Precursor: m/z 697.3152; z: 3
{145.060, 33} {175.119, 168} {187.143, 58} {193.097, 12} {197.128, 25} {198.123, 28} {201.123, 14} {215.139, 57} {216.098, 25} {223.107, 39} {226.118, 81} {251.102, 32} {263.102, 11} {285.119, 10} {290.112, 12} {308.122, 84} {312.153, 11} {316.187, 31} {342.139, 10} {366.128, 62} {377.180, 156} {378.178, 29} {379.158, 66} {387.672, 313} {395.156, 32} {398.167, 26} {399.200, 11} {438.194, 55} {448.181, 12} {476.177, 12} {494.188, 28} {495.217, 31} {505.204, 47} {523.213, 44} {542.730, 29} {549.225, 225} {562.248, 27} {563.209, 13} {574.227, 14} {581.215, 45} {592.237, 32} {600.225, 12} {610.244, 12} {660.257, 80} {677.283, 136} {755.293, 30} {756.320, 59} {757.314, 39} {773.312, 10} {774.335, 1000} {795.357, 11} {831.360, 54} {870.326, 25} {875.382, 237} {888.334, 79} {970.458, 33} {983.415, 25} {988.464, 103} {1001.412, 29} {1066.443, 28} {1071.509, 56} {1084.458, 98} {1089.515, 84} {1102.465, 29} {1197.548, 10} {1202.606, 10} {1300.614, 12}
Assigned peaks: 774.335 y7, 387.672 y7++, 875.382 y8, 549.225 y5, 175.119 y1, 377.180 y3, 677.283 y6, 988.464 y9, 1084.458 b11-H2O, 1089.515 y10, 308.122 b3, 226.118 PQ internal, 660.257 y6-NH3, 888.334 b9, 379.158 y7-NH3++, 366.128 SYD internal, 756.320 y7-H2O, 187.143 IT-CO internal, 215.139 IT internal, 1071.509 y10-H2O, 438.194 y8++, 505.204 b6-H2O, 523.213 b6, 223.107 YS-CO internal, 757.314 y7-NH3, 145.060 b2, 970.458 y9-H2O, 395.156 b4, 251.102 YS internal, 592.237 b7-H2O, 495.217 a6, 316.187 TLT internal, 755.293 b8-H2O, 1102.465 b11, 1001.412 b10, 198.123 PQ-CO internal, 398.167 PQGD internal, 216.098 SGA internal, 197.128 IT-H2O internal, 983.415 b10-H2O, 870.326 b9-H2O, 610.244 b7, 290.112 b3-H2O, 600.225 PQGDSD internal, 1202.606 y11, 1197.548 b12-H2O, 773.312 b8
Candidate: SGYSGASYDITLTPQGDSDR (confident)
Mods: none
Molecular formula: C87H132N24O36
Calculated mass: 2088.9236 Da
Precursor mass error: +0.1 ppm
Backbone bonds with an ion: 15 of 19
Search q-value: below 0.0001
Protein's organism: Chlamydomonas reinhardtii
Measured neutral mass: 2088.924 Da
Order taken from the database: S1-G2, G5-A6, G16-D17, S18-D19

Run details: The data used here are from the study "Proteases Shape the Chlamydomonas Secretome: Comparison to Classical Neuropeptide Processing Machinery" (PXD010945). The sample was sourced from Chlamydomonas reinhardtii. Sample conditions: material: soluble secretome of mating gametes; extract: SDS-PAGE gel slice, tryptic digest. Enzymatic digestion was performed using trypsin. MS instrument: Orbitrap Fusion.